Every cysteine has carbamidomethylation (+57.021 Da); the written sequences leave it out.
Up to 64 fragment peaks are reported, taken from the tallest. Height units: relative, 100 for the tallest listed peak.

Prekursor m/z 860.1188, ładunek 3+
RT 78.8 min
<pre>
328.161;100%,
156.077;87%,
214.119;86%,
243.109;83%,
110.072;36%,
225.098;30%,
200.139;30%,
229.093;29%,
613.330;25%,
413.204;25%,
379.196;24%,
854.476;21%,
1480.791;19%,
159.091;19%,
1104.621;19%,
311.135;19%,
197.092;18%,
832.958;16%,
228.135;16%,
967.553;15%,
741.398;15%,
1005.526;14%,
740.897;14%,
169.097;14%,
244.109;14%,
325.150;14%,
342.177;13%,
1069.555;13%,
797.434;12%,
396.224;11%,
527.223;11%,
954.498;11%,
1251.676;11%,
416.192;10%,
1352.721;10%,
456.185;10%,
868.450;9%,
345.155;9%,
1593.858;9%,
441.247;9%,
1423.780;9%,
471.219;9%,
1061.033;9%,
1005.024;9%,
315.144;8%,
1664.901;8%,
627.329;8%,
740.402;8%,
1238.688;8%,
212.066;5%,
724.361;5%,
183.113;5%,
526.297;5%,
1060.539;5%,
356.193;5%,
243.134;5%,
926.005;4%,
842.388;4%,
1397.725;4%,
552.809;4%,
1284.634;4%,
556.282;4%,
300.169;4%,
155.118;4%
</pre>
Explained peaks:
156.077	y1
243.109	y2
356.193	y3
526.297	y5
613.330	y6
741.398	y7
854.476	y8
967.553	y9
1104.621	y10
552.809	y10(2+)
1251.676	y11
1352.721	y12
1423.780	y13
1480.791	y14
740.897	y14(2+)
1593.858	y15
797.434	y15(2+)
1664.901	y16
832.958	y16(2+)
926.005	y17(2+)
954.498	y18(2+)
1005.024	y19(2+)
1069.555	y20(2+)
214.119	b2
328.161	b3
441.247	b4
225.098	y2-18
724.361	y7-17
1060.539	y20-18(2+)
1061.033	y20-17(2+)
197.092	b2-17
311.135	b3-17
300.169	a3
200.139	internal-NI-28
228.135	internal-NI
229.093	internal-NN
243.134	internal-IE
244.109	internal-GW
315.144	internal-GWA
342.177	internal-NNI
345.155	internal-TGW
416.192	internal-TGWA
471.219	internal-NNIE
110.072	H immonium
159.091	W immonium
1005.526	y19(2+) isotope
Candidate sequences:
1. VNNIETGWALGATFHLLQSLGISH (99%)
PTMs: none; Molecular formula: C117H180N32O34; Monoisotopic mass: 2577.3340 Da; Precursor mass error: +0.2 ppm; Share of listed intensity explained: 84%; Cleavages seen: 21 of 23; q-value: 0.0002; Protein match: Nucleoside diphosphate phosphatase ENTPD5 (ENTPD5, O75356); Measured neutral mass: 2577.335 Da

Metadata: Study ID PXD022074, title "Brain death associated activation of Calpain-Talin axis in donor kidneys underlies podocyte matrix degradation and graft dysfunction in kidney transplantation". Organism(s): Homo sapiens. The study asks whether proteolytic degradation of podocyte cytoskeletal proteins in kidneys donated after brain death relates to post-transplant graft dysfunction. Pooled donor kidney biopsies from suboptimal and good outcome groups were separated by SDS-PAGE, and gel lanes were cut into slices for protein topography and migration analysis (PROTOMAP). Each pool was run in two aliquot lanes. Experimental condition: run type: fraction series; material: kidney cortex biopsy, pooled; fraction: gel slice 14. The digestion used trypsin. Instrument = Q Exactive HF.